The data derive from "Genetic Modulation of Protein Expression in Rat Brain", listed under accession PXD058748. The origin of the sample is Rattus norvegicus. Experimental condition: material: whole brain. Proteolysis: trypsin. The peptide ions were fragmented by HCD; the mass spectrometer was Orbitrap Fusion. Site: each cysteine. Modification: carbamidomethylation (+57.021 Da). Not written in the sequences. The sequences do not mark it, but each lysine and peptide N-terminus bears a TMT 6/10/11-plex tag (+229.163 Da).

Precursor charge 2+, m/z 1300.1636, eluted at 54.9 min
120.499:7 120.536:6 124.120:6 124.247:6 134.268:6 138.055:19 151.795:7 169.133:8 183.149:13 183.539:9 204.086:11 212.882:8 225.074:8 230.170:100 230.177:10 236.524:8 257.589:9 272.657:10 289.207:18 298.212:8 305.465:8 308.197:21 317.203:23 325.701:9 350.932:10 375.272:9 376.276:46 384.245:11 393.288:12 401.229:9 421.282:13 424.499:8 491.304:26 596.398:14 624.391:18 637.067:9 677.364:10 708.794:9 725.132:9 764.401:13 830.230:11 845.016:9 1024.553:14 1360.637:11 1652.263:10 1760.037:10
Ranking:
  SPPLIGSESAYEDFLSADDK 0.90
Elemental formula: C110[13C]8H181N23[15N]2O40
Monoisotopic mass: 2598.3107 Da
Mass error: +0.8 ppm
Bonds covered: 7 of 19
Order not fixed by the main ion series: P2-L4, I5-D13, F14-L15, A17-D18
Peaks accounted for:
* 230.170 = whole tag
* 289.207 = a1
* 308.197 = int PPL
* 317.203 = b1
* 376.276 = y1
* 421.282 = int PPLI
* 491.304 = y2
* 596.398 = a4
* 624.391 = b4
* 677.364 = y4
* 764.401 = y5
* 1024.553 = y7